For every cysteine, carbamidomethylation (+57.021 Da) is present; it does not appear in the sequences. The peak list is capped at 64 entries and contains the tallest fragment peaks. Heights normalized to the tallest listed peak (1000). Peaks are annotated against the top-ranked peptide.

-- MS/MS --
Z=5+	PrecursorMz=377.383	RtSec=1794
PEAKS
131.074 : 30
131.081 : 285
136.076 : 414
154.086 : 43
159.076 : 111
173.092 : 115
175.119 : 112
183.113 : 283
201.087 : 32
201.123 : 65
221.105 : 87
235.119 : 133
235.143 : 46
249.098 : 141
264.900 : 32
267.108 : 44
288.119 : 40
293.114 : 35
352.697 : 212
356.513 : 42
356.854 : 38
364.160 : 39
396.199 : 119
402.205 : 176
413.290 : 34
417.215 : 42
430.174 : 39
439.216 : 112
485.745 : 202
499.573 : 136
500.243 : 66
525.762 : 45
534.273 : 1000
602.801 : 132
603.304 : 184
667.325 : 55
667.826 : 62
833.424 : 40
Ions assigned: 175.12 = y1 +R, 352.70 = y5²⁺, 833.42 = y6 +E, 417.22 = y6²⁺, 485.75 = y7²⁺ +H, 534.27 = y8²⁺ +P, 356.51 = y8³⁺, 602.80 = y9²⁺ +H, 402.21 = y9³⁺, 667.33 = y10²⁺ +E, 499.57 = y11³⁺ +Y, 159.08 = b2 +SA, 288.12 = b3 +E, 525.76 = y8-NH3²⁺, 131.08 = a2, 173.09 = int. AE-CO, 201.09 = int. AE, 235.12 = int. HP, 249.10 = int. EH-H2O, 267.11 = int. EH, 293.11 = int. YE, 364.16 = int. EHP, 430.17 = int. YEH, 136.08 = immonium Y, 356.85 = y8³⁺ isotope, 603.30 = y9²⁺ isotope, 667.83 = y10²⁺ isotope
Match: SAEVYEHPHEFRPER, 0.99
Chemical formula: C83H119N25O26; Cleavages seen: 10 of 14; Protein match: Putative cytochrome P450 137 (cyp137, P9WPM5); Protein positions: 387-401; Stretches of unproven order: S1-A2, F11-E14

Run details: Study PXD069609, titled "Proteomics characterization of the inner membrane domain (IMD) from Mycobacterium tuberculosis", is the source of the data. The sample analysed here came from Mycobacterium tuberculosis TBR27. Membrane domains of Mycobacterium tuberculosis were separated by sucrose density gradient into the inner membrane domain (IMD) and the conventional plasma membrane-cell wall fraction (PM-CW). Proteomes were compared in biological triplicates. A separate IP experiment used PyrD-HA to purify IMD vesicles, with wild-type as negative control. Conditions of this sample: material: inner membrane domain fraction; medium: Middlebrook 7H9 with OADC. Enzyme: trypsin. For these measurements the instrument was Q Exactive.